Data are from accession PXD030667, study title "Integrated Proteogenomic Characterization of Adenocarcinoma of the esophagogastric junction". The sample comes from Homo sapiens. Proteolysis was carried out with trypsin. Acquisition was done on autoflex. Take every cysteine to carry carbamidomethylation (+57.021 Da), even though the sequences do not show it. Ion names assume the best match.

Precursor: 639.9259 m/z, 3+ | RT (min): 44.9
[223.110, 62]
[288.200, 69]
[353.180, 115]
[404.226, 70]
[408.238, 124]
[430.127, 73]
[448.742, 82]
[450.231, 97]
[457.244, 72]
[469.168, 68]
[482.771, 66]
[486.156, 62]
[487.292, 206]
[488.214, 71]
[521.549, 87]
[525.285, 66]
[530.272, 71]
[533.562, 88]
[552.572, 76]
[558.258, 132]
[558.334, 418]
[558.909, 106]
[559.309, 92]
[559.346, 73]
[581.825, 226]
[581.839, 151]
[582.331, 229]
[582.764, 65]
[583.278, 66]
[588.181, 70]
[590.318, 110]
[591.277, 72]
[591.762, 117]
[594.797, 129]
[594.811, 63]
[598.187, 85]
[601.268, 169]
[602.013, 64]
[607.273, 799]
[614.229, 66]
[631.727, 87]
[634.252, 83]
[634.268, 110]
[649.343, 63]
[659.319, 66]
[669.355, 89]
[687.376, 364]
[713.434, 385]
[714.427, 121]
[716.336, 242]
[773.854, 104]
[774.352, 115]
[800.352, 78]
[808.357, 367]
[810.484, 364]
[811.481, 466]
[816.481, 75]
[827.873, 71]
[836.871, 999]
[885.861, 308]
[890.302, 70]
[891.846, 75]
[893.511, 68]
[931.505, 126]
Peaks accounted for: 288.20 is y2+; 408.24 is y7++; 457.24 is y8-NH3++; 487.29 is y4+; 530.27 is y9++; 558.33 is y5+; 594.80 is y10++; 607.27 is precursor-H3PO4+++; 634.25 is precursor-NH3+++; 659.32 is y11++; 687.38 is y6+; 716.34 is y12++; 773.85 is y13++; 774.35 is y13++ M+1; 808.36 is y14-H3PO4++; 836.87 is y15-H3PO4++; 885.86 is y15++; 890.30 is b8-H3PO4+
Peptide: FGS[Phospho]DNEEEDKEAAQLR [99%]
Modifications: phosphorylation on S3
Chemical formula: C75H117N22O35P
Matched intensity: 47%
Bond coverage: 11 of 15
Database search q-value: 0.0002
Neutral mass: 1916.756 Da
Order not shown by the fragments: G2-S3, E8-D9, A13-Q14, L15-R16